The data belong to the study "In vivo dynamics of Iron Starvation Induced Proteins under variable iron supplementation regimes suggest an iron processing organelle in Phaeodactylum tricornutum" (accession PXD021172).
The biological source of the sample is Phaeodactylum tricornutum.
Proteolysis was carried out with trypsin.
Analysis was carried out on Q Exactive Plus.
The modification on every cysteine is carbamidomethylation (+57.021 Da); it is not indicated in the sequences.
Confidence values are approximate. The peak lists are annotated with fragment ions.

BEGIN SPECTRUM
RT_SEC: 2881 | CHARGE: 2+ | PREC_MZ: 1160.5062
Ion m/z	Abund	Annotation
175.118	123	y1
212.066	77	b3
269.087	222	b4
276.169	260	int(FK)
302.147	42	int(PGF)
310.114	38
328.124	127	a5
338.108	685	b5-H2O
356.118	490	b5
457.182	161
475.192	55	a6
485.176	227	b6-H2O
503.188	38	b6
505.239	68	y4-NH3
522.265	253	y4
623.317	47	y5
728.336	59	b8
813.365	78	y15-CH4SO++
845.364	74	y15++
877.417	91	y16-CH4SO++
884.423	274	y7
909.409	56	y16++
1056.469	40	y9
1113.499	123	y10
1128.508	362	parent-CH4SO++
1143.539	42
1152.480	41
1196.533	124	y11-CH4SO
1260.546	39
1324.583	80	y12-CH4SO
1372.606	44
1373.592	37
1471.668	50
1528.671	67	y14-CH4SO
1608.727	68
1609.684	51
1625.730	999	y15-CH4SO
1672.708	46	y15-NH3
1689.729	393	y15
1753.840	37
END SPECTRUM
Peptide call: GN[Ammonia-loss]GGSFKPGFQM[Oxidation]GGDFNTPSYR, probability 0.70
Neutral mass: 2318.998 Da